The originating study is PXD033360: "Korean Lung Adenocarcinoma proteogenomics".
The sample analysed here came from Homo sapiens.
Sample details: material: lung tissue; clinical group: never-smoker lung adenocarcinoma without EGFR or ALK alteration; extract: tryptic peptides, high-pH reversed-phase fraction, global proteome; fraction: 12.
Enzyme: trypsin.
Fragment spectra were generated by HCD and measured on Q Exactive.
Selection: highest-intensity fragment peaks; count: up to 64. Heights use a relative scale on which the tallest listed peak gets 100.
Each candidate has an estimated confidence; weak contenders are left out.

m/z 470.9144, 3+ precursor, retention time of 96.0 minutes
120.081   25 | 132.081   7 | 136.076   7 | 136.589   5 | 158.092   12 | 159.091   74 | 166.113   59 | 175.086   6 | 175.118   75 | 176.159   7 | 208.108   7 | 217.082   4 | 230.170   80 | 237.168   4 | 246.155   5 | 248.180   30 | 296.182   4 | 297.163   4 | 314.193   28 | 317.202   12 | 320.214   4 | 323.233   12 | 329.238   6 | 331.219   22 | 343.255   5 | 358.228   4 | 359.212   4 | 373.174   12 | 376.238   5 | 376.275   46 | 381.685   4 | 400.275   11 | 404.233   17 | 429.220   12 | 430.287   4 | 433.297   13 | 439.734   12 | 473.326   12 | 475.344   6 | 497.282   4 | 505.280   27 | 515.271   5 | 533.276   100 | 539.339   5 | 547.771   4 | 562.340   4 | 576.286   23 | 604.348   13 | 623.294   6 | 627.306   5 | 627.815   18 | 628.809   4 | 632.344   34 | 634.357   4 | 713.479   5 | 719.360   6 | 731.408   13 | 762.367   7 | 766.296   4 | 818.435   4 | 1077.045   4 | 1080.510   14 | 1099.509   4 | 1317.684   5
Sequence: (+229.16)-SSEVWFDRR [99%]
PTMs: a TMT 6/10/11-plex tag on the N-terminus
Elemental formula: C60[13C]4H96N17[15N]O18
Monoisotopic mass: 1409.7255 Da
Error: -2.9 ppm
Bond coverage: 7 of 8
Taxon: Homo sapiens
Termini: one end was not made by the enzyme
Peak assignments:
120.081 → immonium F
158.092 → y1-NH3
159.091 → immonium W
166.113 → y2++
175.118 → y1
217.082 → internal SE
230.170 → intact tag
297.163 → y4++
314.193 → y2-NH3
317.202 → b1
331.219 → y2
376.238 → a2
381.685 → y5-NH3++
404.233 → b2
429.220 → y3-NH3
439.734 → y6++
505.280 → a3
533.276 → b3
547.771 → y8++
576.286 → y4-NH3
604.348 → a4
632.344 → b4
762.367 → y5-NH3
1080.510 → b7